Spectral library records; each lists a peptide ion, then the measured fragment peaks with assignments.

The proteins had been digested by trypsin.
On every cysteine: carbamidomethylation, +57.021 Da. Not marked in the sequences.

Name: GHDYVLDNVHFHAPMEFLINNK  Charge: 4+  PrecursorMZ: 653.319
189.455 66
195.088 1000 <b2>
197.130 85
201.106 342 <int(PM-CO)>
202.082 101
203.120 79
206.537 69
209.090 86
226.119 106
229.099 377 <int(PM)>
231.116 70
233.165 136
244.129 152 <y2-NH3>
251.103 213 <int(DY-CO)>
257.139 88 <int(HF-CO)>
258.141 92
261.157 542 <y2>
279.097 137 <int(DY)>
285.134 164 <int(HF)>
292.102 133 <b3-H2O>
293.582 96
303.177 123
310.114 538 <b3>
327.314 86
341.145 126
358.140 351 <int(PME)>
358.177 151 <y3-NH3>
375.199 646 <y3>
390.207 115
404.186 92
414.114 91
445.182 135 <a4>
470.446 94
473.179 201 <b4>
488.281 974 <y4>
503.295 151
505.209 135 <int(PMEF)>
506.301 94
572.252 350 <b5>
588.309 387
601.370 504 <y5>
618.287 100
703.753 97
748.435 462 <y6>
751.369 151
753.382 118
864.464 126
877.473 583 <y7>
914.400 166 <b8>
1008.513 170 <y8>
1013.465 161 <b9>
Reliability: secure